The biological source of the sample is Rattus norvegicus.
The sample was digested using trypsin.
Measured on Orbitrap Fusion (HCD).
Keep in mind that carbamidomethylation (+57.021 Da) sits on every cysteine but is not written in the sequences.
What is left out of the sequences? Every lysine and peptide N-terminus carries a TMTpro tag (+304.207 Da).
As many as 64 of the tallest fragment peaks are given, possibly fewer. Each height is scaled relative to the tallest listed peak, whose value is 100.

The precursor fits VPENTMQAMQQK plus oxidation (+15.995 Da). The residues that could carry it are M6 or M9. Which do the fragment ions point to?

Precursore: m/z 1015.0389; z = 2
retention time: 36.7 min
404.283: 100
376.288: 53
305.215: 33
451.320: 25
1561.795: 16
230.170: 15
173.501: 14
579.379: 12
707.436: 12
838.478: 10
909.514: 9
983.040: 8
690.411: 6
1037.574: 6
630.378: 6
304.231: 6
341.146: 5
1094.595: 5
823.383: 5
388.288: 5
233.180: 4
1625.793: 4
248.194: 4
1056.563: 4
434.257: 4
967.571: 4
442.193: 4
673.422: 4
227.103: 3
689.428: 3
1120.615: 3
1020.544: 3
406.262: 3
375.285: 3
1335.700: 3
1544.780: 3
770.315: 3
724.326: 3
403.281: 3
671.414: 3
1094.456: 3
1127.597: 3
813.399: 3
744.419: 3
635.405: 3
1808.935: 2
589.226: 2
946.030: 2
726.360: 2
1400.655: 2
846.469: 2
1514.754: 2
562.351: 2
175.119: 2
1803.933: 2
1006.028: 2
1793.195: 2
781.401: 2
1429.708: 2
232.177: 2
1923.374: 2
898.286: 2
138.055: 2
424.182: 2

When tested against y4 at 838.478, y5 at 909.514 and y6 at 1037.574, the placement at M6 holds and the placement at M9 does not. The peptide is VPENTM(ox)QAMQQK, with the modification on M6.

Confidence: 99%
Peak identities: y1 451.320; y2 579.379; y3 707.436; y4 838.478; y5 909.514; y6 1037.574; y11 1625.793; y11++ 813.399; b1 404.283; b3 630.378; b4 744.419; y2-NH3 562.351; y3-H2O 689.428; y3-NH3 690.411; y6-NH3 1020.544; y7-CH4SO 1120.615; y9-CH4SO 1335.700; y11-CH4SO 1561.795; y11-CH4SO++ 781.401; b7-CH4SO 1056.563; b8-CH4SO 1127.597; b11-CH4SO 1514.754; a1 376.288; prec-CH4SO++ 983.040; prec-H2O++ 1006.028; int(PE) 227.103; int(PEN) 341.146; int(PENT) 442.193; int(PENTM(ox)) 589.226; intact tag 305.215